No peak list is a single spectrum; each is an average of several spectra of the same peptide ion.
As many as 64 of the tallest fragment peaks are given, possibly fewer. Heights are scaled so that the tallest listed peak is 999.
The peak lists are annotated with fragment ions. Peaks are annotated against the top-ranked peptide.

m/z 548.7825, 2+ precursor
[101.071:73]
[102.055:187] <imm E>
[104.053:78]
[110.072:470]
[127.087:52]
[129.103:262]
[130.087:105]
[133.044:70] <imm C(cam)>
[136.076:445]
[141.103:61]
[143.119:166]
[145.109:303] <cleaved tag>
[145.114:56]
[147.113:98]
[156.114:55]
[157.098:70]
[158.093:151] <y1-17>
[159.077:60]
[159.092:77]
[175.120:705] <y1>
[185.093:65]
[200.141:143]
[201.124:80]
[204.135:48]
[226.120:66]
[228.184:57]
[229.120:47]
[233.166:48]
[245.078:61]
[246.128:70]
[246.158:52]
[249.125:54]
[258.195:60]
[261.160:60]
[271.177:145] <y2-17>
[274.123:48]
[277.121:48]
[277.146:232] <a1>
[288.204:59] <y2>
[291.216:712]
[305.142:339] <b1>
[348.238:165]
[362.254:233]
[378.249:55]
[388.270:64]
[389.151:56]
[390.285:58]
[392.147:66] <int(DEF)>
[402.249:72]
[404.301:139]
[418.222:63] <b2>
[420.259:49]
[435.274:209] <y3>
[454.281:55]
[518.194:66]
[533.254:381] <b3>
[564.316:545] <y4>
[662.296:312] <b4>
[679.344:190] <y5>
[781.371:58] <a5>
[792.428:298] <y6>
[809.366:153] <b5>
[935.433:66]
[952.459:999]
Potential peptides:
1) (+144.10)-C(+57.02)IDEFLR | almost certain, 99%
Mods: an iTRAQ 4-plex tag on the N-terminus and carbamidomethylation on C1; Molecular formula: C45[13C]3H77N12[15N]O14S; Theoretical neutral mass: 1095.5505 Da; Share of listed intensity explained: 43%; Cleavages seen: 6 of 6; Protein match: High molecular weight rhoptry protein 3 (RhopH3, Q8I395); Position in protein: 253-259

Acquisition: Source species: Plasmodium falciparum. Fragmented by HCD.